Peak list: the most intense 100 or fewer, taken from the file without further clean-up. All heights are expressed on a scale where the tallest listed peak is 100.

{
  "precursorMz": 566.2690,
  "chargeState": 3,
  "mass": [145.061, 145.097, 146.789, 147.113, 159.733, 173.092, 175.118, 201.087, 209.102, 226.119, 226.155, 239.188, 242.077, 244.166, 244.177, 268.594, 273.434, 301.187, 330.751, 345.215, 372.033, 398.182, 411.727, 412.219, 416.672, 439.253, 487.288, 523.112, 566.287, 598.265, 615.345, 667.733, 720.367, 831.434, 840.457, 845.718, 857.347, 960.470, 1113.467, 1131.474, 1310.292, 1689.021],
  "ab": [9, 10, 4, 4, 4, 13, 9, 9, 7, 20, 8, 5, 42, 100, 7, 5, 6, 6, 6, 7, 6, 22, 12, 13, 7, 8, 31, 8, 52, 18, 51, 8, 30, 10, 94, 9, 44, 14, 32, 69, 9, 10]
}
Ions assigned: [(147.113, "y1+ +K"), (244.166, "y2+ +P"), (345.215, "y3+ +T"), (487.288, "y5+ +AA"), (615.345, "y6+ +Q"), (840.457, "y8+ +PQ"), (145.061, "b2+ +GS"), (857.347, "b8+"), (226.155, "y2-H2O+"), (411.727, "y8-H2O++"), (412.219, "y8-NH3++"), (242.077, "b3-H2O+"), (145.097, "int AT-CO"), (173.092, "int AT"), (201.087, "int AE"), (209.102, "int HA"), (226.119, "int PQ"), (398.182, "int PYH"), (598.265, "int PYHAE")]
Leading candidate: GSDPYHAEPQQAATPK, strong
Modified residues: none
Share of listed intensity explained: 62%
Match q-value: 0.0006
Protein: Protein PRRC2C (Prrc2c, Q3TLH4)
Residues: 784-799
Species: Mus musculus
Neutral mass: 1695.785 Da
Specificity: one end was not made by the enzyme
Residues whose order the peaks leave open: G1-S2, D3-E8, P9-Q10

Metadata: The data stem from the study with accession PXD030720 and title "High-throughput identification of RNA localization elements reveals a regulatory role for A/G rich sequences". The sample analysed here came from Mus musculus. Conditions of this sample: material: RNA pull-down eluate from differentiated neuronal cell lysate; extract: desthiobiotinylated RNA affinity purification. Proteins were cut into peptides with trypsin. Data were collected on Q Exactive HF. The peak lists were processed by MaxQuant, which moves fragments of known charge to their 1+ m/z.